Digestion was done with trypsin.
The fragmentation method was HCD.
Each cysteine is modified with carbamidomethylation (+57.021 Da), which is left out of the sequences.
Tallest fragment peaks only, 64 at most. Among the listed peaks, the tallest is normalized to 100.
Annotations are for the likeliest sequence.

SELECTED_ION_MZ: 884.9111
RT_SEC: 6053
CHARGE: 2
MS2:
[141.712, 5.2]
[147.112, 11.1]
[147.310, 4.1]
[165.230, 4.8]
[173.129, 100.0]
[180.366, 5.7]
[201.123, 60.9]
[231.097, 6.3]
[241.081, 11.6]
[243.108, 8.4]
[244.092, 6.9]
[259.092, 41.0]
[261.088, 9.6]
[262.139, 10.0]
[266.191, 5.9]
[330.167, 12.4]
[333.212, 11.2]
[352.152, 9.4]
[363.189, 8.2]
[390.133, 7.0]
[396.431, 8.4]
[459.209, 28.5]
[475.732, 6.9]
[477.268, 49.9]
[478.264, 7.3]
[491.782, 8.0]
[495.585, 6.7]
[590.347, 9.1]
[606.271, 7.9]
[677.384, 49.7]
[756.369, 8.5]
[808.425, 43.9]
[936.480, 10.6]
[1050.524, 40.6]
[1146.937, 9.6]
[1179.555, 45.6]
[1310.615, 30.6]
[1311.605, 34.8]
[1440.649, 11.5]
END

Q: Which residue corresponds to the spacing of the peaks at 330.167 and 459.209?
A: Measured gap 129.042 versus residue mass 129.043: a match to glutamate (E).

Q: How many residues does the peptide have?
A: A total of 16 residues.

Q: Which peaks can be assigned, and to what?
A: 147.11 y1; 173.13 a2; 201.12 b2; 231.10 int(EE-28); 241.08 int(EE-18); 243.11 int(NQ); 244.09 int(EN); 259.09 int(EE); 261.09 int(EM); 330.17 b3; 333.21 y3; 390.13 int(EEM); 459.21 b4; 477.27 y5; 590.35 y6; 677.38 y7; 808.43 y8; 936.48 y9; 1050.52 y10; 1179.56 y11; 1310.62 y12

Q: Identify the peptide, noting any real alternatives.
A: SIEEMENQMSLGSSVK
Estimated probability: 0.99

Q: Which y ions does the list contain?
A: y1, y3, y5, y6, y7, y8, y9, y10, y11 and y12.

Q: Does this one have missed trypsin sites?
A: No missed cleavages.